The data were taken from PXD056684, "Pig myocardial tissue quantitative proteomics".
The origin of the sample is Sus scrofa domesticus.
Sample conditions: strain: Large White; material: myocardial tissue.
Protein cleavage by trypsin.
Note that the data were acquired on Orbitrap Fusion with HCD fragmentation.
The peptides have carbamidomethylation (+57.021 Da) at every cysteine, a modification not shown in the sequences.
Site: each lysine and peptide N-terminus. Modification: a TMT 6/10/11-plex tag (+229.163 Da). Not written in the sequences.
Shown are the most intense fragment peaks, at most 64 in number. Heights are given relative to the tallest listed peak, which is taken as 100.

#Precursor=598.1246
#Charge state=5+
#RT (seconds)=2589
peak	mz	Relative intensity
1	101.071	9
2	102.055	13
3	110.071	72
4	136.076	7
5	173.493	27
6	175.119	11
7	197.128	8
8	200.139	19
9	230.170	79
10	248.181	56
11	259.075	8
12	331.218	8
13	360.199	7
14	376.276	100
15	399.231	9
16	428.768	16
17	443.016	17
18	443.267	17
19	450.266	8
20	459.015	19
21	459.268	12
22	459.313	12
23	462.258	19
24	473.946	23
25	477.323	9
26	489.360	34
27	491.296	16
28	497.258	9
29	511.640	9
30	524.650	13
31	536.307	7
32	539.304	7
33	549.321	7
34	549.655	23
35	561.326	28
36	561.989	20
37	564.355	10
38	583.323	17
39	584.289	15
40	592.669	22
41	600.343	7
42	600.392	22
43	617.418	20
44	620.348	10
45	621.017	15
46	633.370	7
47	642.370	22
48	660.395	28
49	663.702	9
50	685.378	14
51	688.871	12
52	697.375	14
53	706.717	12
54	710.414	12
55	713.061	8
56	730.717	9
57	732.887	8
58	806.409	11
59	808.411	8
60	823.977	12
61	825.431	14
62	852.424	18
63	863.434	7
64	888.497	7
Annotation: 376.276 -> y1 | 477.323 -> y2 | 564.355 -> y3 | 497.258 -> y7 2+ | 688.871 -> y11 2+ | 852.424 -> y14 2+ | 730.717 -> y16 3+ | 331.218 -> b1 | 462.258 -> b2 | 561.326 -> b3 | 660.395 -> b4 | 399.231 -> b5 2+ | 808.411 -> b18 3+ | 459.313 -> y2-H2O | 633.370 -> b7-H2O 2+ | 102.055 -> Imm-E | 110.071 -> Imm-H | 230.170 -> cleaved tag
What it could be:
* TMVVHEKPDDLGRGGNEESTK (99%)
Molecular formula: C118[13C]12H215N32[15N]3O42S | Theoretical neutral mass: 2985.5798 Da | Matched intensity: 40% | Bond coverage: 11 of 20 | From protein: Superoxide dismutase [Cu-Zn] (SOD1, P04178) | Protein positions: 116-136 | Neutral mass: 2985.587 Da | Residues whose order the peaks leave open: E6-K7, P8-D10, L11-G14, G15-E18